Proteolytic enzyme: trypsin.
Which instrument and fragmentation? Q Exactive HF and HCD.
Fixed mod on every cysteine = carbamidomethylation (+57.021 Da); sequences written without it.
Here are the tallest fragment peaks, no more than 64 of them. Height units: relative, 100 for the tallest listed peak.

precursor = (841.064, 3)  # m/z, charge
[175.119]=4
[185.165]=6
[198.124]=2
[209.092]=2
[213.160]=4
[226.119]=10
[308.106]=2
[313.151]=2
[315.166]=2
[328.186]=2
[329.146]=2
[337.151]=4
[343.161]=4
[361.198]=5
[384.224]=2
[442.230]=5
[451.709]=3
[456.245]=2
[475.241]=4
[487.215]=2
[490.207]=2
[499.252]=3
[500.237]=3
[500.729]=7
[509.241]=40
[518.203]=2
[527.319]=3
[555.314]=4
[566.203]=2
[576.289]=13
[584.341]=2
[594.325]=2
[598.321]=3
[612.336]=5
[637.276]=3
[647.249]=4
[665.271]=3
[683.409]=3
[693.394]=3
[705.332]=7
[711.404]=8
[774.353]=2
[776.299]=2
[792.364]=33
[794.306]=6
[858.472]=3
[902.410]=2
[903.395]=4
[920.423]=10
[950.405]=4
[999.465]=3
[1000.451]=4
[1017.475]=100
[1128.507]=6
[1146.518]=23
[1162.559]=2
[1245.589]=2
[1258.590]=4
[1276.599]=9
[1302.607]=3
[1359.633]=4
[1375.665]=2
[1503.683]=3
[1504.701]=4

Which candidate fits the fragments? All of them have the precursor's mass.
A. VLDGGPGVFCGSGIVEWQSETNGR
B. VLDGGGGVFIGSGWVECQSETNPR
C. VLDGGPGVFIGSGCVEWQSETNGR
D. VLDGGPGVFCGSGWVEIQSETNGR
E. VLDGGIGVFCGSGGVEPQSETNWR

The answer is E. Matches (b and y ions) = 6 for A, 5 for B, 4 for C, 6 for D and 25 for E.

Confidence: 0.99
Fragment assignments: 175.119 -> y1, 185.165 -> a2, 198.124 -> internal PQ-CO, 213.160 -> b2, 226.119 -> internal PQ, 308.106 -> internal FC, 313.151 -> internal PQS, 328.186 -> b3, 343.161 -> internal LDGG, 361.198 -> y2, 442.230 -> b5, 451.709 -> y7-H2O²⁺, 475.241 -> y3, 500.237 -> y8-H2O²⁺, 500.729 -> y8-NH3²⁺, 509.241 -> y8²⁺, 527.319 -> a6, 555.314 -> b6, 576.289 -> y4, 584.341 -> a7, 594.325 -> b7-H2O, 612.336 -> b7, 683.409 -> a8, 693.394 -> b8-H2O, 705.332 -> y5, 711.404 -> b8, 774.353 -> y6-H2O, 792.364 -> y6, 858.472 -> b9, 902.410 -> y7-H2O, 903.395 -> y7-NH3, 920.423 -> y7, 999.465 -> y8-H2O, 1000.451 -> y8-NH3, 1017.475 -> y8, 1128.507 -> y9-H2O, 1146.518 -> y9, 1162.559 -> b12, 1245.589 -> y10, 1258.590 -> b14-H2O, 1276.599 -> b14, 1302.607 -> y11, 1359.633 -> y12, 1375.665 -> b15, 1503.683 -> y14, 1504.701 -> b16